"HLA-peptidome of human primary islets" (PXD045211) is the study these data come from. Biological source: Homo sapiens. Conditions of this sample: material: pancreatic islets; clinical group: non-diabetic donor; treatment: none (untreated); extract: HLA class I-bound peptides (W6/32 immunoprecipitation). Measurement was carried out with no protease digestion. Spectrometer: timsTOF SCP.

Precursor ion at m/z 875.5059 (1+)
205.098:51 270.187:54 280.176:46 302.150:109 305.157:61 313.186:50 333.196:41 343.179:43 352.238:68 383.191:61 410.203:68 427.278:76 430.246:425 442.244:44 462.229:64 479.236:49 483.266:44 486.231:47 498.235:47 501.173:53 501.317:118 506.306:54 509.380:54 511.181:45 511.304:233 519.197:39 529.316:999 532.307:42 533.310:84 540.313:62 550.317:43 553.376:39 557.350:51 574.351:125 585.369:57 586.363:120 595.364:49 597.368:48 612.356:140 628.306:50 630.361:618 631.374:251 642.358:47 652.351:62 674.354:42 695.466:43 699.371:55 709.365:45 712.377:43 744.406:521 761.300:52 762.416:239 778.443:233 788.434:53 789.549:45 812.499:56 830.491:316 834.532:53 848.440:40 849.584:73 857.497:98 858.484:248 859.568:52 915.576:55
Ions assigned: 574.35 -> y5 | 631.37 -> y6 +G | 778.44 -> y7 +F | 302.15 -> b3 +PFG | 430.25 -> b4 +K | 529.32 -> b5 +V | 630.36 -> b6 +T | 744.41 -> b7 +N | 511.30 -> b5-H2O | 612.36 -> b6-H2O | 501.32 -> a5 | 857.50 -> precursor-H2O | 858.48 -> precursor-NH3 | 205.10 -> int(FG) | 333.20 -> int(FGK)
Best candidate: PFGKVTNL
Confidence: 90%
Other candidates: PFGKVTNI, probability 10%
Chemical formula: C41H66N10O11 | Error: +8.4 ppm | Share of listed intensity explained: 58% | Bonds covered: 7 of 7 | Order taken from the database: none